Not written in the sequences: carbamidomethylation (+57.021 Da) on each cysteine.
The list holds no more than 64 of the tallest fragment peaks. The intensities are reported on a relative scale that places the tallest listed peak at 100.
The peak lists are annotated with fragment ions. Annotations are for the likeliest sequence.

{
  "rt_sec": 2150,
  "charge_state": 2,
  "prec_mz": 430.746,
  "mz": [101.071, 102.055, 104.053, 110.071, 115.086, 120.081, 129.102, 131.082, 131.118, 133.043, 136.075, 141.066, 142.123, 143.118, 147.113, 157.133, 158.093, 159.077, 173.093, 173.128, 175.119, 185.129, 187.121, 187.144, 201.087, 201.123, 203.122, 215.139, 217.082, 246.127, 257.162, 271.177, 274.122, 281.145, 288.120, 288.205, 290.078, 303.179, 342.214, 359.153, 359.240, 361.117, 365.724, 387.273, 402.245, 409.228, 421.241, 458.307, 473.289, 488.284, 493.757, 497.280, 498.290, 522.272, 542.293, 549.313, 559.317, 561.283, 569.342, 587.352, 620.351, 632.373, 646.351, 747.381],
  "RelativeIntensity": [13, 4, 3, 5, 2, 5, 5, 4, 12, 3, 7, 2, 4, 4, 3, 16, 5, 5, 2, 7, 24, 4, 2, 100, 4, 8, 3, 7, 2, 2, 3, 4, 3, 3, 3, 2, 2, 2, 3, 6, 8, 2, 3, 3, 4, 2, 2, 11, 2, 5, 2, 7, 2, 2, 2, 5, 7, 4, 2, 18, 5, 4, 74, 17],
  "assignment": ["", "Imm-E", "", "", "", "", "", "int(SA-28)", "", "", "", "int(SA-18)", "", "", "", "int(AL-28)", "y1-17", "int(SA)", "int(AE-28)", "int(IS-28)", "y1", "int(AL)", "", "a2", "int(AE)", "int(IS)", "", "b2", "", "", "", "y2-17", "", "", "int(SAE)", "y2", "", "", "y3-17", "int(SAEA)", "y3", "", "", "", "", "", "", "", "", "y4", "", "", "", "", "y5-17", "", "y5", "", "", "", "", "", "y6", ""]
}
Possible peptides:
  TISAEALR (confidence 99%)
Modifications: none
Matched intensity: 62%
Cleavages seen: 6 of 7
Measured neutral mass: 859.477 Da
Cleavage: one end was not made by the enzyme
Residues the ladder does not order: T1-I2

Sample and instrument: The sample was sourced from Cupriavidus metallidurans CH34. Conditions of this sample: medium: Tris-buffered mineral salt medium with sodium gluconate. The proteins underwent trypsin digestion. The peptide ions were fragmented by HCD; the mass spectrometer was Orbitrap Exploris 480.